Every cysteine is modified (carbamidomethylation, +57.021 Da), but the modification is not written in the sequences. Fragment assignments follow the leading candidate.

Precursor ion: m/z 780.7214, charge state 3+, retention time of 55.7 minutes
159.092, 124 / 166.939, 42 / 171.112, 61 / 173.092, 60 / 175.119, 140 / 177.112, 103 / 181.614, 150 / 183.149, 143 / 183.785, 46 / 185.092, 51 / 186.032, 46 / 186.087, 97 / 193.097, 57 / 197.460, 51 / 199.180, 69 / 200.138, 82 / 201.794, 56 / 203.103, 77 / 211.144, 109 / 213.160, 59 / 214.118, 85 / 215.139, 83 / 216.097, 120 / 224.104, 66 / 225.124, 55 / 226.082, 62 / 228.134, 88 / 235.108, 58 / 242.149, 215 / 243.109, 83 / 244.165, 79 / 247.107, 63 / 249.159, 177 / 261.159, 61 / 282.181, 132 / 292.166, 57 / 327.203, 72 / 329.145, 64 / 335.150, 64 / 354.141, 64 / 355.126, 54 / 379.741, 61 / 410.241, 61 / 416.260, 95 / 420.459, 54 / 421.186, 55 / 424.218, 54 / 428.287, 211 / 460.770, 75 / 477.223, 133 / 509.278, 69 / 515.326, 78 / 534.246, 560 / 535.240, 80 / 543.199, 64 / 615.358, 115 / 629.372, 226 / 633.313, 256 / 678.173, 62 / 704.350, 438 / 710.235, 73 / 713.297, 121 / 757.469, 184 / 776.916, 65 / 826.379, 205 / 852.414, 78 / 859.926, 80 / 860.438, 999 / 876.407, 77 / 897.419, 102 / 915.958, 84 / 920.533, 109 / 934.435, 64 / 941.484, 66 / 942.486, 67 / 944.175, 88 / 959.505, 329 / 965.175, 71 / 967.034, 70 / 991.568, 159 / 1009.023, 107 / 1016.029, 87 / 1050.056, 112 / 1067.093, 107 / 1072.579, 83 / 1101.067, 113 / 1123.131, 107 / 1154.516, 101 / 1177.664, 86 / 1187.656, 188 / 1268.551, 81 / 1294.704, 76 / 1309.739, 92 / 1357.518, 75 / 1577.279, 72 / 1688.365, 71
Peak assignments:
  175.119 y1 +R
  335.150 y2 +C
  477.223 y4 +AA
  534.246 y5 +G
  633.313 y6 +V
  704.350 y7 +A
  860.438 y9 +GV
  959.505 y10 +V
  1072.579 y11 +L
  713.297 b5
  826.379 b6 +I
  897.419 b7 +A
  1154.516 b9 +EQ
  1268.551 b10 +N
  942.486 y10-NH3
  249.159 a2
  228.134 internal-GVA
  327.203 internal-NLV
  329.145 internal-AEQ
  421.186 internal-CFI
Best match: YIECFIAEQNLVGVAVGAACR
Match probability: 99%
Mods: only the fixed ones
Molecular formula: C102H162N28O31S2
Calculated mass: 2339.1402 Da
Explained intensity: 38%
Bonds covered: 13 of 20
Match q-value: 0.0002
Taxon: Drosophila melanogaster
Observed mass: 2339.142 Da
Order not shown by the fragments: Y1-F5, E8-Q9, G13-V14

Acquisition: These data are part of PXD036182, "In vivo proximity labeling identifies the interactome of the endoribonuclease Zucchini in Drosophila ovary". organism=Drosophila melanogaster. Sample details: material: ovary; extract: streptavidin-enriched biotinylated peptides. Digestion of the proteins employed trypsin. Fragmentation: HCD; instrument: Orbitrap Eclipse.